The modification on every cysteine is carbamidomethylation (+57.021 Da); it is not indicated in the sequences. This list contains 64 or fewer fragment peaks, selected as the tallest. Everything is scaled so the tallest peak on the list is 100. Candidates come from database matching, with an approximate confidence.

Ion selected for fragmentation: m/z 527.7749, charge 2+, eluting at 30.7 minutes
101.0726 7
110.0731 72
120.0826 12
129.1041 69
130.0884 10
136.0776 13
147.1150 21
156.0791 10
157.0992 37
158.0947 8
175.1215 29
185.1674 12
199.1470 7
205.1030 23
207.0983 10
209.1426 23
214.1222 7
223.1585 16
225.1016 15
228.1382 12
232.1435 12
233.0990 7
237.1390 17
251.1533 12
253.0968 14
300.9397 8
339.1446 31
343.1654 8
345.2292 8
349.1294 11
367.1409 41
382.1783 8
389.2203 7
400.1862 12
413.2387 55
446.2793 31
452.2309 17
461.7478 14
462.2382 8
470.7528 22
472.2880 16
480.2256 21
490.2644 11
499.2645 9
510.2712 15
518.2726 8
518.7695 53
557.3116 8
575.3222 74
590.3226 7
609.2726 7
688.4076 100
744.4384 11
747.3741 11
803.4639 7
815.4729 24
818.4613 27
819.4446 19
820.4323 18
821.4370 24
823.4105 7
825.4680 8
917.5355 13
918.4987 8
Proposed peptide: GGN(+0.98)HLETLGR
Posterior probability: 99%
Also possible: none close
Modified residues: deamidation on N3
Precursor mass error: +14.1 ppm
Precursor neutral mass: 1053.535 Da
Interpreted peaks: 688.4076 [y6] | 575.3222 [y5] | 110.0731 [imm H] | 413.2387 [y7++] | 518.7695 [parent-H2O++] | 367.1409 [b4] | 339.1446 [a4] | 446.2793 [y4] | 175.1215 [y1] | 470.7528 [y8++] | 480.2256 [b5] | 452.2309 [a5] | 223.1585 [HL-CO internal] | 225.1016 [N(+0.98)H-CO internal] | 461.7478 [y8-H2O++] | 253.0968 [N(+0.98)H internal] | 232.1435 [y2] | 251.1533 [HL internal] | 349.1294 [b4-H2O] | 499.2645 [y9++] | 462.2382 [y8-NH3++] | 158.0947 [y1-NH3] | 825.4680 [y7] | 557.3116 [y5-H2O] | 345.2292 [y3] | 823.4105 [b8] | 609.2726 [b6]

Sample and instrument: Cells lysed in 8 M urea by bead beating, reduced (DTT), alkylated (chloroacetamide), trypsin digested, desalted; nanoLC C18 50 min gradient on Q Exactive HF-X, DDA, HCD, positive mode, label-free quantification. Experimental condition: material: bacterial cells; medium: meat simulation medium; time: exponential growth phase. The proteins were cleaved with trypsin. Fragmentation was carried out by HCD, with Q Exactive HF-X as the instrument.